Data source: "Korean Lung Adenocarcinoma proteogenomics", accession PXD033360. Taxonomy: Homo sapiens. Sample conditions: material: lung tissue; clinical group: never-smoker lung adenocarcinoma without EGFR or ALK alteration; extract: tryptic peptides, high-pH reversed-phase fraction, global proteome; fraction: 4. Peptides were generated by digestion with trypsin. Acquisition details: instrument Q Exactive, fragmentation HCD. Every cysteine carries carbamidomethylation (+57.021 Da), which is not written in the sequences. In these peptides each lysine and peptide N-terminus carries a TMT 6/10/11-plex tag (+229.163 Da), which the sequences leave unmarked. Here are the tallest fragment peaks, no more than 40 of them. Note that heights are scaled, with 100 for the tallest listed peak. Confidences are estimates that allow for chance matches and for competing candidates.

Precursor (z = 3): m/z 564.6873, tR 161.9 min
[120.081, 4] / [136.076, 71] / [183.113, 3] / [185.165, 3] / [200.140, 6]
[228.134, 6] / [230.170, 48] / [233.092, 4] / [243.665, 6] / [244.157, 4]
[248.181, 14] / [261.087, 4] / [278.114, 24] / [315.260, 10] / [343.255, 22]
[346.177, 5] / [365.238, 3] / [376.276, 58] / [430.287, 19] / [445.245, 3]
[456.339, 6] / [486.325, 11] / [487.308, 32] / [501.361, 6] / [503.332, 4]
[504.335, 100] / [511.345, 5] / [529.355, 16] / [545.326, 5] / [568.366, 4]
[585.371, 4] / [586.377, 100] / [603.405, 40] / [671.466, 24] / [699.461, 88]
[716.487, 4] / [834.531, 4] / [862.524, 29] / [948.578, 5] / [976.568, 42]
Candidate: ISVGIYNLVQK
Confidence: 99%
Mods: only the fixed ones | Matched intensity: 93% | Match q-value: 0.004 | From protein: X-ray repair cross-complementing protein 6 (XRCC6, P12956) | Position in protein: 269-279 | Neutral mass: 1691.040 Da | Cleavage: one end was not made by the enzyme | Order taken from the database: none
Peak annotations:
m/z 376.276: y1 +K
m/z 504.335: y2 +Q
m/z 603.405: y3 +V
m/z 716.487: y4 +L
m/z 343.255: b1 +I
m/z 430.287: b2 +S
m/z 529.355: b3 +V
m/z 586.377: b4 +G
m/z 699.461: b5 +I
m/z 862.524: b6 +Y
m/z 976.568: b7 +N
m/z 486.325: y2-H2O
m/z 487.308: y2-NH3
m/z 244.157: y2-NH3 2+
m/z 545.326: y7-NH3 2+
m/z 511.345: b3-H2O
m/z 568.366: b4-H2O
m/z 315.260: a1
m/z 501.361: a3
m/z 671.466: a5
m/z 834.531: a6
m/z 948.578: a7
m/z 200.140: internal NL-CO
m/z 228.134: internal NL
m/z 278.114: internal YN
m/z 136.076: immonium Y
m/z 230.170: whole tag